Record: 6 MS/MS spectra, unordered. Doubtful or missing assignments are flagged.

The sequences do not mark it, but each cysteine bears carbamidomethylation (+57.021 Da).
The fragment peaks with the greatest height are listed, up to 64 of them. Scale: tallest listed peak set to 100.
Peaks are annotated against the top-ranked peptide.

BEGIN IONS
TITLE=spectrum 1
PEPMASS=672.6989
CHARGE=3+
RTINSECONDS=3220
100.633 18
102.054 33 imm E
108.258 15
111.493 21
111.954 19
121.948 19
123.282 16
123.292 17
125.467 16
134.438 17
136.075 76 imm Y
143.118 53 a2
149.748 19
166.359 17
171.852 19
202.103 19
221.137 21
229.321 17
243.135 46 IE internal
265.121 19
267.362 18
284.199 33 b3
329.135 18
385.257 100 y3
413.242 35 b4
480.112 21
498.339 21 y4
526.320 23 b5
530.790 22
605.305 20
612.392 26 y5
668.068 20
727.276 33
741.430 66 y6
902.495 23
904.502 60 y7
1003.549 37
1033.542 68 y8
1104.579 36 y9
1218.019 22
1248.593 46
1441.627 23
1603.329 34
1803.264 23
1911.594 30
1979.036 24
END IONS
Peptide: GLIEIISNAAEYENIPIR as its M+1 isotope (90%)
Bond coverage: 10 of 17
Measured neutral mass: 2015.075 Da (M+1 peak)

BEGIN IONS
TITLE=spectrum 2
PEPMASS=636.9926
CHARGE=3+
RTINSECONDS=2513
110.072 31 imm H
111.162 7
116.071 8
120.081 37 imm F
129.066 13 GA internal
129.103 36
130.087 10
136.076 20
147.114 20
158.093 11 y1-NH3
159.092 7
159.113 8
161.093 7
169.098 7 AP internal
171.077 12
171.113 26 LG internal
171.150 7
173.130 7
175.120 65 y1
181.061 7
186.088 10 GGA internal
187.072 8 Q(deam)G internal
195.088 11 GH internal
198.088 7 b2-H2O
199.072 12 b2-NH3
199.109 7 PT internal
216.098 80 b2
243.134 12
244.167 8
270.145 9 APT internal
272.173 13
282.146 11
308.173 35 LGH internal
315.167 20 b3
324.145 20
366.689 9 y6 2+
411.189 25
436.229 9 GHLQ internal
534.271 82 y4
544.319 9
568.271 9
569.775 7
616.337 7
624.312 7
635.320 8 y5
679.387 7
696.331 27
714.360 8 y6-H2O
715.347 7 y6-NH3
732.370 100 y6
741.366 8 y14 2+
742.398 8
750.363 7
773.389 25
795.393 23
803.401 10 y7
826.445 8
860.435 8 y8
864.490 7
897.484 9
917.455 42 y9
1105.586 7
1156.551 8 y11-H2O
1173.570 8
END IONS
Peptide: TNVLGHLQQ(deam)GGAPTPFDR (40%); TNVLGHLQ(deam)QGGAPTPFDR (40%); TNVLGHLQQGGAPTPFDR as its M+1 isotope (15%)
Measured neutral mass: 1907.956 Da

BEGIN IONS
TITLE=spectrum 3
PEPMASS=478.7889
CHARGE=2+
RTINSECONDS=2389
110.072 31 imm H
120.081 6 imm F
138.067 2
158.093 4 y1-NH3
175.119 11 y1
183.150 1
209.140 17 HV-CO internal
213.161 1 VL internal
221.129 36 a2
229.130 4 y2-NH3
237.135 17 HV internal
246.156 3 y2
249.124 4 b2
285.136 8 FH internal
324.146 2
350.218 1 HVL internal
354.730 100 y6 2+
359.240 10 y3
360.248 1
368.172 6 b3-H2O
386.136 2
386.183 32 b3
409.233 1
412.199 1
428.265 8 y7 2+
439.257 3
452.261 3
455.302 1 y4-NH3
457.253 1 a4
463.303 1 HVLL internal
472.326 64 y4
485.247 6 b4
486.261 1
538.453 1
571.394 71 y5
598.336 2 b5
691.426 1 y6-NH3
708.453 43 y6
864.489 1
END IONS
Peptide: TFHVLLAR (99%)
Bond coverage: 7 of 7
Measured neutral mass: 955.563 Da

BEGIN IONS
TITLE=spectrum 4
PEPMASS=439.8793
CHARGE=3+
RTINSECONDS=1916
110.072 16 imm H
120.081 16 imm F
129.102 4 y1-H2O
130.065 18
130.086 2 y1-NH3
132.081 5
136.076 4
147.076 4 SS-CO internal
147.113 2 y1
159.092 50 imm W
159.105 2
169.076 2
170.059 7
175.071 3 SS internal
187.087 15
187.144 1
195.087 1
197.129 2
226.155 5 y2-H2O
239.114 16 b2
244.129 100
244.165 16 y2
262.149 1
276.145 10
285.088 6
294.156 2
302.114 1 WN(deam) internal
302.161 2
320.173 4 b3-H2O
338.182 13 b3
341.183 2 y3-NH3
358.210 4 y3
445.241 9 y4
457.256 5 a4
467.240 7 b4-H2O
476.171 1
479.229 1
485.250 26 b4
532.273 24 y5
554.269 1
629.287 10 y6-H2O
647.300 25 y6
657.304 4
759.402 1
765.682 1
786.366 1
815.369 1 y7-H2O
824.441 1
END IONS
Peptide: HTVFWN(deam)SSNPK (99%)
Bond coverage: 9 of 10
Measured neutral mass: 1316.616 Da

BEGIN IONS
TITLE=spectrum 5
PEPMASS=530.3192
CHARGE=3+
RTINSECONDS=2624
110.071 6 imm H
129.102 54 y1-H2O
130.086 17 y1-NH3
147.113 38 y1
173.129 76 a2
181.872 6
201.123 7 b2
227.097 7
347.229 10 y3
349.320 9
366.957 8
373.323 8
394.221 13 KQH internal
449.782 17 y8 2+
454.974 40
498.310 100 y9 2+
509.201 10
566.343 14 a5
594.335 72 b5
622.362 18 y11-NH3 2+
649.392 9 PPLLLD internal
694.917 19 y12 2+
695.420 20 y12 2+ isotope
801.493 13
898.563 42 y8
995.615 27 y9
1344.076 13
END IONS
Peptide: SLKQHPPLLLDTVK (90%)
Bond coverage: 5 of 13
Measured neutral mass: 1587.936 Da

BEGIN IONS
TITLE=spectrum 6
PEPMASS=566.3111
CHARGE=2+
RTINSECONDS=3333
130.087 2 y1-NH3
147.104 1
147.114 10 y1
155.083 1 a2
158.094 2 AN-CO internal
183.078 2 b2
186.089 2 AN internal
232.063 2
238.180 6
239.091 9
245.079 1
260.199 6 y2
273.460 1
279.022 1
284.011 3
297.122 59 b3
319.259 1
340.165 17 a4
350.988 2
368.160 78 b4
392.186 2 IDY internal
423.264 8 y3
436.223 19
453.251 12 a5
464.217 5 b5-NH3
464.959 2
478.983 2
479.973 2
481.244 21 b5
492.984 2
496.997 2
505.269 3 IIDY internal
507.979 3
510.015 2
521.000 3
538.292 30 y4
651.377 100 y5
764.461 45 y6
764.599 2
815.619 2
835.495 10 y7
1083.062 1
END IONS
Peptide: (pyro)-QANAIIDYLK (99%)
Bond coverage: 8 of 9
Measured neutral mass: 1130.608 Da

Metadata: In terms of species, the sample is from Homo sapiens. Proteolysis was carried out with trypsin. Fragmented using HCD.